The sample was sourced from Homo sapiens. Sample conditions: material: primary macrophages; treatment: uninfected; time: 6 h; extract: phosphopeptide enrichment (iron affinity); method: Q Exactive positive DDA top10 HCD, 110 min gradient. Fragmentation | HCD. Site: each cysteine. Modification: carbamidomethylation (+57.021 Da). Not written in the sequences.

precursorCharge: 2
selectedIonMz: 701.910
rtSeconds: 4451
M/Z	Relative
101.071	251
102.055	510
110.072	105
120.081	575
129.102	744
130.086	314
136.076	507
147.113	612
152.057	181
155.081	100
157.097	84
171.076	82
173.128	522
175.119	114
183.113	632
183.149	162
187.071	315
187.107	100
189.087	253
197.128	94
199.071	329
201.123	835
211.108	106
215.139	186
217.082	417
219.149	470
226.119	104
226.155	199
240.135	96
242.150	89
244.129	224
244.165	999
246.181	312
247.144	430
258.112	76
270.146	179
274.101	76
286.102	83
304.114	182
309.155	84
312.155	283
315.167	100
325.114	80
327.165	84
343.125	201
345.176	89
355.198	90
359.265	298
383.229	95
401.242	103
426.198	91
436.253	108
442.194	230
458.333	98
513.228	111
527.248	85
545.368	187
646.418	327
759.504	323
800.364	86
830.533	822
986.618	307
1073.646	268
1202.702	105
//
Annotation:
102.055,imm(E)
129.102,y1-H2O
130.086,y1-NH3
147.113,y1
173.128,a2
183.113,b2-H2O
201.123,b2
226.119,SGV-H2O internal
244.129,SGV internal
246.181,y2
274.101,ESG internal
286.102,SES-H2O internal
304.114,SES internal
312.155,b3-H2O
315.167,SGVA internal
359.265,y3
401.242,LTSV internal
458.333,y4
545.368,y5
646.418,y6
759.504,y7
830.533,y8
986.618,y10
1073.646,y11
1202.702,y12
Best candidate: ISESGVALTSVLVK (confident)
Mods: none; Formula: C62H111N15O21; Explained intensity: 51%; Bonds covered: 11 of 13; Observed mass: 1401.805 Da